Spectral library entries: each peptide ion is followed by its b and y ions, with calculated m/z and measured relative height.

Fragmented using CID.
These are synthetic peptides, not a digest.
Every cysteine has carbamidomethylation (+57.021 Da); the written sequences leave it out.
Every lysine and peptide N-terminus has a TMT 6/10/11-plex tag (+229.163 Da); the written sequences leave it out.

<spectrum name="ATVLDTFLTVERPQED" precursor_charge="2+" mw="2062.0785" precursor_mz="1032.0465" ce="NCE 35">
<mz>402.255 487.233 488.199 501.323 543.775 614.407 617.309 644.300 667.833 729.434 773.342 781.888 788.451 830.482 831.423 872.411 881.947 901.006 965.528 973.458 977.551 1086.543 1090.635 1191.682 1233.611 1334.659 1419.793 1449.686 1562.770 1575.894 1661.838 1762.886</mz>
<intensity>2452 189 755 3208 566 3396 1132 3774 378 10000 1698 755 2075 4717 566 3020 1698 4717 8115 3774 2642 2264 1321 1510 944 9243 1510 3774 2075 944 944 755</intensity>
<ann>"b2" "y8²⁺" "y4" "b3" "y9²⁺" "b4" "y10²⁺" "y5" "y11²⁺" "b5" "y6" "y13²⁺" "b12²⁺" "b6" "y14²⁺" "y7" "y15²⁺" "b14²⁺" "b15²⁺" "y8" "b7" "y9" "b8" "b9" "y10" "y11" "b11" "y12" "y13" "b12" "y14" "y15"</ann>
</spectrum>

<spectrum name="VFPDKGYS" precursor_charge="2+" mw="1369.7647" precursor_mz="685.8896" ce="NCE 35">
<mz>329.239 448.240 476.307 521.774 523.326 551.837 573.360 633.368 688.387 798.419 895.472 1042.541</mz>
<intensity>7344 1772 7720 1013 1772 2152 380 6836 506 886 10000 8735</intensity>
<ann>"b1" "y6²⁺" "b2" "y7²⁺" "b5²⁺" "b6²⁺" "b3" "b7²⁺" "b4" "y5" "y6" "y7"</ann>
</spectrum>

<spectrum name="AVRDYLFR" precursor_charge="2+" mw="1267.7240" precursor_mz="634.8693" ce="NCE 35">
<mz>301.207 322.187 336.206 400.276 417.737 435.271 474.279 484.769 547.813 556.377 598.335 671.404 713.362 834.467 869.463 947.551 968.531 1094.620</mz>
<intensity>500 300 600 600 200 300 400 100 1400 7998 10000 7002 1600 200 200 400 100 2500</intensity>
<ann>"b1" "y2" "b4²⁺" "b2" "b5²⁺" "y3" "b6²⁺" "y7²⁺" "b7²⁺" "b3" "y4" "b4" "y5" "b5" "y6" "b6" "y7" "b7"</ann>
</spectrum>

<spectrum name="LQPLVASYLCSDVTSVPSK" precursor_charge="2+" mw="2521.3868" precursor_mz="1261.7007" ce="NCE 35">
<mz>376.276 463.308 471.313 560.361 568.366 659.429 681.450 746.461 780.518 847.509 851.555 871.945 921.479 938.587 946.577 1061.604 1101.651 1148.636 1214.735 1308.667 1374.765 1421.751 1461.797 1576.824 1584.814 1671.846 1675.893 1742.883 1776.940 1841.952 1863.972 1955.036 1963.041</mz>
<intensity>600 300 2400 10000 200 1000 1600 1100 2700 1000 2000 100 200 1000 2400 400 1100 700 1899 1300 700 1100 300 2400 800 1200 1400 1899 1000 400 700 100 2200</intensity>
<ann>"y1" "y2" "b2" "y3" "b3" "y4" "b4" "y5" "b5" "y6" "b6" "y14²⁺" "y15²⁺" "b7" "y7" "y8" "b8" "y9" "b9" "y10" "b10" "y11" "b11" "b12" "y12" "y13" "b13" "y14" "b14" "y15" "b15" "y16" "b16"</ann>
</spectrum>

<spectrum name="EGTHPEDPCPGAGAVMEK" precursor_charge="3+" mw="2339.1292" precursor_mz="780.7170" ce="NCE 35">
<mz>327.674 359.213 368.217 376.276 403.736 416.234 440.722 467.765 498.235 505.318 517.282 544.802 546.762 624.818 626.777 636.359 654.341 673.344 675.303 703.814 730.857 735.427 739.333 751.394 767.843 795.379 803.362 806.464 843.905 852.896 863.486 880.436 912.435 918.416 934.523 982.938 991.544 995.463 1088.597 1092.516 1248.628 1252.547 1345.681 1406.621 1460.708</mz>
<intensity>200 500 400 3101 200 100 1200 100 5601 2300 800 6802 1200 500 6001 7100 6602 10000 900 4099 1100 5400 7002 900 2600 200 6099 1400 3201 5898 5200 1300 200 1600 1300 1000 1200 8701 6602 700 100 1400 1801 200 300</intensity>
<ann>"b4²⁺" "b1" "y4²⁺" "y1" "y5²⁺" "b2" "b6²⁺" "y7²⁺" "b7²⁺" "y2" "b3" "y9²⁺" "b8²⁺" "y10²⁺" "b9²⁺" "y3" "b4" "y11²⁺" "b10²⁺" "b11²⁺" "y12²⁺" "y4" "b12²⁺" "b5" "b13²⁺" "y13²⁺" "b14²⁺" "y5" "y14²⁺" "b15²⁺" "y6" "b6" "y15²⁺" "b16²⁺" "y7" "b17²⁺" "y8" "b7" "y9" "b8" "y10" "b9" "y11" "b11" "y12"</ann>
</spectrum>

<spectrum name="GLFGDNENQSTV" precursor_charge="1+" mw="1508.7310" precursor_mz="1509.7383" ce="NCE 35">
<mz>547.344 604.366 719.393 833.435 962.478 963.401 1076.521 1110.470 1204.580 1223.554 1291.612 1392.659</mz>
<intensity>1200 600 10000 1899 3601 200 3501 400 6201 200 3501 2900</intensity>
<ann>"b3" "b4" "b5" "b6" "b7" "y9" "b8" "y10" "b9" "y11" "b10" "b11"</ann>
</spectrum>

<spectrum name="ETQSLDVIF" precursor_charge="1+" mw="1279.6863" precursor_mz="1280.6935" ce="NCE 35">
<mz>460.260 588.319 675.351 788.435 903.462 1002.531 1115.615</mz>
<intensity>385 961 1346 1154 10000 7500 4231</intensity>
<ann>"b2" "b3" "b4" "b5" "b6" "b7" "b8"</ann>
</spectrum>

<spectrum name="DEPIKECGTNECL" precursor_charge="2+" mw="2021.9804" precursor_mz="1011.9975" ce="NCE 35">
<mz>345.197 474.240 571.292 585.842 665.857 684.377 694.368 744.892 775.381 801.914 853.318 866.435 946.450 982.360 1041.635 1170.677 1330.708 1339.618 1387.729 1452.702 1488.777 1549.755 1602.820 1678.798 1731.862</mz>
<intensity>2600 2700 700 1200 1300 1300 800 1200 200 6201 900 10000 7798 400 1700 1899 600 2200 600 200 200 4099 200 2100 200</intensity>
<ann>"b1" "b2" "b3" "b6²⁺" "b7²⁺" "b4" "b8²⁺" "b9²⁺" "y11²⁺" "b10²⁺" "y7" "b11²⁺" "b12²⁺" "y8" "b5" "b6" "b7" "y9" "b8" "y10" "b9" "y11" "b10" "y12" "b11"</ann>
</spectrum>

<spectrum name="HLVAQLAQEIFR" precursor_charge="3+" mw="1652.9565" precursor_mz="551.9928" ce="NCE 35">
<mz>175.119 290.194 322.187 325.713 346.690 367.229 382.208 389.742 435.271 438.751 446.284 480.313 481.803 502.780 538.298 564.314 579.382 610.353 650.419 666.896 692.373 740.430 763.410 778.477 876.494 891.561 962.598 1004.552 1075.589</mz>
<intensity>200 800 1700 1100 400 400 400 9502 1200 700 10000 700 4600 200 400 2000 1899 2300 1200 1200 3799 700 4299 1200 1400 400 400 200 200</intensity>
<ann>"y1" "b3²⁺" "y2" "b4²⁺" "y5²⁺" "b1" "y6²⁺" "b5²⁺" "y3" "y7²⁺" "b6²⁺" "b2" "b7²⁺" "y8²⁺" "y9²⁺" "y4" "b3" "b9²⁺" "b4" "b10²⁺" "y5" "b11²⁺" "y6" "b5" "y7" "b6" "b7" "y8" "y9"</ann>
</spectrum>

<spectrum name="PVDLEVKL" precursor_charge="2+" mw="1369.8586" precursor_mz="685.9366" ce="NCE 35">
<mz>426.291 489.360 541.318 588.428 620.389 654.402 717.471 783.445 830.555 882.513 945.582 1044.650</mz>
<intensity>1000 1899 10000 2600 6802 1400 1000 1700 7998 900 1500 300</intensity>
<ann>"b2" "y2" "b3" "y3" "b7²⁺" "b4" "y4" "b5" "y5" "b6" "y6" "y7"</ann>
</spectrum>